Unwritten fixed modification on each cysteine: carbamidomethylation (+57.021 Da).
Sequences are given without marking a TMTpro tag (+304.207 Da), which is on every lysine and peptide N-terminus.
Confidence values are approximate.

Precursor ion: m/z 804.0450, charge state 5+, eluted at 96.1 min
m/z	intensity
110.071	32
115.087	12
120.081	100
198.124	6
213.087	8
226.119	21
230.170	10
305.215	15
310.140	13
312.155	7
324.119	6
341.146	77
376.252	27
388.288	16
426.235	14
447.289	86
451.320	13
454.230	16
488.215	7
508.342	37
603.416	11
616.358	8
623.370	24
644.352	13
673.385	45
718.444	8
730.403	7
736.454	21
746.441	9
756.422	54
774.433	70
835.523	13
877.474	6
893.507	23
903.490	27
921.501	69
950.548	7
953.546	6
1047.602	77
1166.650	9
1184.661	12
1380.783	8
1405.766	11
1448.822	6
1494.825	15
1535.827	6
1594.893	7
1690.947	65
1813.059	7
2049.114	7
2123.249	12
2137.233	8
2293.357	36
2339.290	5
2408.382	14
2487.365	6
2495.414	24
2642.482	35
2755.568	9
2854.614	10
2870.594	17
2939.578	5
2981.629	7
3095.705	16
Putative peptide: AAPETFPQDIFSN[Deamidated]GLKPVGGPVHPDVLDGK
Confidence: 90%
Chemical formula: C165[13C]21H290N38[15N]6O53
Monoisotopic mass: 4015.1877 Da
Precursor error: +0.2 ppm
Matched intensity: 86%
From protein: MAP7 domain-containing protein 2 (Map7d2, D4A4L4)
Precursor neutral mass: 4015.189 Da
Order taken from the database: P3-E4, P7-Q8, G14-L15, P17-V18, P21-V22
What each peak is: 110.071 is immonium H, 120.081 is immonium F, 198.124 is internal-PQ-CO, 213.087 is internal-PD, 226.119 is internal-PQ, 305.215 is tag ion, 312.155 is internal-PDV, 341.146 is internal-PQD, 376.252 is b(1), 447.289 is b(2), 451.320 is y(1), 454.230 is internal-PQDI, 488.215 is internal-FPQD, 508.342 is y(2), 603.416 is internal-GLK, 623.370 is y(3), 673.385 is b(4), 718.444 is y(4)-H2O, 736.454 is y(4), 746.441 is a(5), 756.422 is b(5)-H2O, 774.433 is b(5), 835.523 is y(5), 893.507 is a(6), 903.490 is b(6)-H2O, 921.501 is b(6), 950.548 is y(6), 1047.602 is y(7), 1166.650 is y(8)-H2O, 1184.661 is y(8), 1380.783 is y(10), 1494.825 is y(12), 1690.947 is y(14), 2123.249 is y(15), 2293.357 is y(17), 2408.382 is y(18), 2495.414 is y(19), 2642.482 is y(20), 2755.568 is y(21), 2870.594 is y(22), 2981.629 is y(23)-NH3, 3095.705 is y(24)

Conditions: The biological source of the sample is Rattus norvegicus. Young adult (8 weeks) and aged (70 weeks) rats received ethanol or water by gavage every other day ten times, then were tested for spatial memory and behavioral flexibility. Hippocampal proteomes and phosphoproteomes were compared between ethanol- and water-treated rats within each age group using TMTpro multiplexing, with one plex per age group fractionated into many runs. Conditions of this sample: material: hippocampus; time: young adult (8 weeks old at start); tmt mix: ethanol gavage and water gavage rats; fraction: 3. Cleavage enzyme: trypsin. Data acquired on Q Exactive HF.